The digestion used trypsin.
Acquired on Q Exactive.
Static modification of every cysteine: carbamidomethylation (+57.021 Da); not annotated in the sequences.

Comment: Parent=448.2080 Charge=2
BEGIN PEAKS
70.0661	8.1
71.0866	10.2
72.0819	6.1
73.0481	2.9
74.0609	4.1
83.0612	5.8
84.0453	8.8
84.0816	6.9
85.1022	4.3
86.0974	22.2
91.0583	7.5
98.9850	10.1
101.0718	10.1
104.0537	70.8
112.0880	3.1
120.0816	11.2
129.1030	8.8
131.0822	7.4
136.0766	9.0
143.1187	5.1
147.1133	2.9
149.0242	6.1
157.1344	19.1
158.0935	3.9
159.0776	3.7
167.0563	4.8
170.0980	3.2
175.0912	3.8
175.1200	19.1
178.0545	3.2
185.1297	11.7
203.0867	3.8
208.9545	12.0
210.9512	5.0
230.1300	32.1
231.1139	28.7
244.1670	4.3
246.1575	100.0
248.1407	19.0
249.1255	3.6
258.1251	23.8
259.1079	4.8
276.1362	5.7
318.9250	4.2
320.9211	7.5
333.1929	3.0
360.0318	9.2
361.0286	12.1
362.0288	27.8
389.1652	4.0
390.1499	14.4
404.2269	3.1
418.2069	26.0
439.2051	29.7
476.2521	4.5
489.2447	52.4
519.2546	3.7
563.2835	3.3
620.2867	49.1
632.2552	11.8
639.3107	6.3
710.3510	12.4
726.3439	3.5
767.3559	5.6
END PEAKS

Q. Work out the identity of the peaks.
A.
- 175.1200: y1 +R
- 246.1575: y2 +A
- 418.2069: y4 +GD
- 489.2447: y5 +A
- 620.2867: y6 +M
- 767.3559: y7 +F
- 276.1362: b2 +QF
- 158.0935: y1-NH3
- 258.1251: b2-H2O
- 259.1079: b2-NH3
- 389.1652: b3-H2O
- 390.1499: b3-NH3
- 632.2552: b6-H2O
- 101.0718: a1
- 248.1407: a2
- 439.2051: precursor-H2O^2
- 175.0912: internal MA-CO
- 203.0867: internal MA
- 84.0453: imm Q-NH3
- 104.0537: imm M
- 112.0880: imm R-NH3
- 120.0816: imm F

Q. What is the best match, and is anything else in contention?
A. QFMAGDAR
Match probability: 0.99